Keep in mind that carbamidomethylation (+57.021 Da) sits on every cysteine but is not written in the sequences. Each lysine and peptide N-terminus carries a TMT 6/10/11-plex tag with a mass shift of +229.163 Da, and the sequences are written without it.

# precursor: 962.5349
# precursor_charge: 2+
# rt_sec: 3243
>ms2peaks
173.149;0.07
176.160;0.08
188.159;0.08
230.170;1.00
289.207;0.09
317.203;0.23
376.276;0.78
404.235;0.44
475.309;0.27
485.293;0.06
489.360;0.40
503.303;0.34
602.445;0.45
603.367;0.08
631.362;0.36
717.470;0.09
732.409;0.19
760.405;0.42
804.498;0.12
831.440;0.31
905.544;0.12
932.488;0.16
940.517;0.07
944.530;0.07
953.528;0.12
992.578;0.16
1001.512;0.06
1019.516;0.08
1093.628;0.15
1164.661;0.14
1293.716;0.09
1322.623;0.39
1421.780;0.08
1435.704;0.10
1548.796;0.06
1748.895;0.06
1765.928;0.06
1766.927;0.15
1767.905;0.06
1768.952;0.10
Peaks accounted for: 376.28 = y1 | 489.36 = y2 | 602.45 = y3 | 717.47 = y4 | 804.50 = y5 | 905.54 = y6 | 992.58 = y7 | 1093.63 = y8 | 1164.66 = y9 | 1293.72 = y10 | 1421.78 = y11 | 317.20 = b1 | 404.24 = b2 | 503.30 = b3 | 631.36 = b4 | 760.41 = b5 | 831.44 = b6 | 932.49 = b7 | 1019.52 = b8 | 1322.62 = b11 | 1435.70 = b12 | 1548.80 = b13 | 485.29 = b3-H2O | 1001.51 = b8-H2O | 289.21 = a1 | 475.31 = a3 | 603.37 = a4 | 732.41 = a5 | 953.53 = precursor-H2O++ | 230.17 = cleaved tag
Best candidate: SSVQEATSTSDILK
Assignment confidence: 99%
Modified residues: only the fixed ones | Theoretical neutral mass: 1923.0566 Da | Share of listed intensity explained: 90% | Backbone bonds with an ion: 13 of 13 | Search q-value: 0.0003 | Observed mass: 1923.055 Da | Order not shown by the fragments: none

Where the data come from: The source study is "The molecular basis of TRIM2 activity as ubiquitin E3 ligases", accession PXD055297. The study covers Homo sapiens and Mus musculus. Conditions of this sample: method: TMT isobaric labelling, high pH reversed-phase fractionation, nanoLC-MS/MS DDA; fraction: fraction 10. Proteins were proteolysed with trypsin. Fragmentation technique: HCD.